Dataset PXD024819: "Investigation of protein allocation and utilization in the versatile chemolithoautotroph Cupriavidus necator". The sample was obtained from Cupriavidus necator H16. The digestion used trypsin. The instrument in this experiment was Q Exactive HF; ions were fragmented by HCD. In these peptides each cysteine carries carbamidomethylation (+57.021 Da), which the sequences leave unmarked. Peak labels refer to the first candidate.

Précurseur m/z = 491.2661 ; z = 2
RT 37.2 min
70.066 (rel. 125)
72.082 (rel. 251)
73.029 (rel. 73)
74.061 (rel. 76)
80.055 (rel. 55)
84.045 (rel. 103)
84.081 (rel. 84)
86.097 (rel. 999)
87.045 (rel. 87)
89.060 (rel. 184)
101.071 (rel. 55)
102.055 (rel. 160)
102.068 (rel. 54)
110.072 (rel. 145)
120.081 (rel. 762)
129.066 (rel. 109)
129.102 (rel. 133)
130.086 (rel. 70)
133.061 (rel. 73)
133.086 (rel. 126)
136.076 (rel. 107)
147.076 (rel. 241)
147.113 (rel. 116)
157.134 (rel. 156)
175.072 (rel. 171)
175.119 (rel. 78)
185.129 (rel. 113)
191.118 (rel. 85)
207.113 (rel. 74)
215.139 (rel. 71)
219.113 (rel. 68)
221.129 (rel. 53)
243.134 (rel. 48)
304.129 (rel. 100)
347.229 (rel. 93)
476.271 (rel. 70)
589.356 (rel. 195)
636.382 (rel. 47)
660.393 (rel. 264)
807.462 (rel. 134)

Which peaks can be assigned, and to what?
- E-H2O immonium, 84.045
- K-NH3 immonium, 84.081
- L/I immonium, 86.097
- E immonium, 102.055
- F immonium, 120.081
- y1-H2O, 129.102
- y1-NH3, 130.086
- a2, 147.076
- y1, 147.113
- int. AL-CO, 157.134
- b2, 175.072
- int. AL, 185.129
- int. FA-CO, 191.118
- int. LE-CO, 215.139
- int. FA, 219.113
- int. LE, 243.134
- b3-H2O, 304.129
- y3, 347.229
- y4, 476.271
- y5, 589.356
- y6, 660.393
- y7, 807.462

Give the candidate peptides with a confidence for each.
SSFALESIK (0.99)

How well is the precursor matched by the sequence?
Referenced to the computed m/z of 491.2662, the error is -0.2 ppm.